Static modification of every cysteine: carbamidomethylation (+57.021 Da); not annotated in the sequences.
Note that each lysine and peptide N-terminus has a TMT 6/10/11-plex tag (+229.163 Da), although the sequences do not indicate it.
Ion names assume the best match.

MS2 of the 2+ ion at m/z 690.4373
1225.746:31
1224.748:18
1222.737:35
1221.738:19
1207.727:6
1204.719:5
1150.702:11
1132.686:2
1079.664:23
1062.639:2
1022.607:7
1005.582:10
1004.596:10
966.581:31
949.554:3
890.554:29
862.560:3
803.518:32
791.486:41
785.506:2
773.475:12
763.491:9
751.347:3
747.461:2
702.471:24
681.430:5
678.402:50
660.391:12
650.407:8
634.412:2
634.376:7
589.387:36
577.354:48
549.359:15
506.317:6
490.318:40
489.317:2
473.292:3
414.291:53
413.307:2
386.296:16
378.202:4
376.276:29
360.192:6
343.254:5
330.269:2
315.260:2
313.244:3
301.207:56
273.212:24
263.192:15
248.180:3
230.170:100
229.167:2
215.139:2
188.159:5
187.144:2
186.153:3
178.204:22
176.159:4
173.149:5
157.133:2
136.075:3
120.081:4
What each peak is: 376.276 -> y1 +K, 490.318 -> y2 +N, 589.387 -> y3 +V, 702.471 -> y4 +L, 803.518 -> y5 +T, 966.581 -> y6 +Y, 1079.664 -> y7 +L, 301.207 -> b1 +A, 414.291 -> b2 +L, 577.354 -> b3 +Y, 678.402 -> b4 +T, 791.486 -> b5 +L, 890.554 -> b6 +V, 1004.596 -> b7 +N, 473.292 -> y2-17, 785.506 -> y5-18, 949.554 -> y6-17, 1062.639 -> y7-17, 660.391 -> b4-18, 773.475 -> b5-18, 273.212 -> a1, 386.296 -> a2, 549.359 -> a3, 650.407 -> a4, 763.491 -> a5, 862.560 -> a6, 681.430 -> precursor-18(2+), 187.144 -> TL-28 internal, 215.139 -> TL internal, 360.192 -> LYT-18 internal, 378.202 -> LYT internal, 136.075 -> immonium Y, 230.170 -> intact tag
Ranking: {"ALYTLVNK": "99%"}
Modified residues: only the fixed ones | Mass error: +0.8 ppm | Share of listed intensity explained: 75% | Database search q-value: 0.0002 | Species: Mus musculus | Neutral mass: 1378.860 Da | Residues whose order the peaks leave open: none

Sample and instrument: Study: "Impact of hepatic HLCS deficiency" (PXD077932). In terms of species, the sample is from Mus musculus. The proteins were cleaved with trypsin. Setup: Orbitrap Fusion Lumos, HCD.